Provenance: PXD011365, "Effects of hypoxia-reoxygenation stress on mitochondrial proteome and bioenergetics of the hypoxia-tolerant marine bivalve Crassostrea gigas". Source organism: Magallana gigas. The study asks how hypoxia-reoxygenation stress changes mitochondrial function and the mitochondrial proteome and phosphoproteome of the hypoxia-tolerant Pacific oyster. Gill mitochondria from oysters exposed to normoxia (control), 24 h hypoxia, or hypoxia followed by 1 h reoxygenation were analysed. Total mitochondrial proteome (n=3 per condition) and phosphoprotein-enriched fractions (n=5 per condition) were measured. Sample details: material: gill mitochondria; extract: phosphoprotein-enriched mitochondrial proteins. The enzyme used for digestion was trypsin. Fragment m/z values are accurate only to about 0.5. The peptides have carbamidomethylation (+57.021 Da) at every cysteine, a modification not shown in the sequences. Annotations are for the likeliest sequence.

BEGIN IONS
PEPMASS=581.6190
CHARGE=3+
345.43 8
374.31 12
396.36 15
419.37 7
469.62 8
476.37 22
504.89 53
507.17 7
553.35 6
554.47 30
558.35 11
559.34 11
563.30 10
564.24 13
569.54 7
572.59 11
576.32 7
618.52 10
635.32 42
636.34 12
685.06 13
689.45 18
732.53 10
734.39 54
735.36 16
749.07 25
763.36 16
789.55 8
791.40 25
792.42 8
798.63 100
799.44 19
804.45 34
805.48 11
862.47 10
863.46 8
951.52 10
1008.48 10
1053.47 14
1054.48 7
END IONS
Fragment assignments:
476.37 → b(8)^2
504.89 → b(9)^2
507.17 → y(4)
554.47 → b(10)^2
685.06 → y(12)^2
749.07 → y(13)^2
798.63 → b(14)^2
951.52 → b(8)
1008.48 → b(9)
Putative peptide: VFKSMENDGVEMTKK
Conf.: very strong
PTMs: none; Chemical formula: C74H123N19O25S2; Precursor error: -1.6 ppm; Intensity explained: 38%; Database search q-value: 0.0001; Observed mass: 1741.835 Da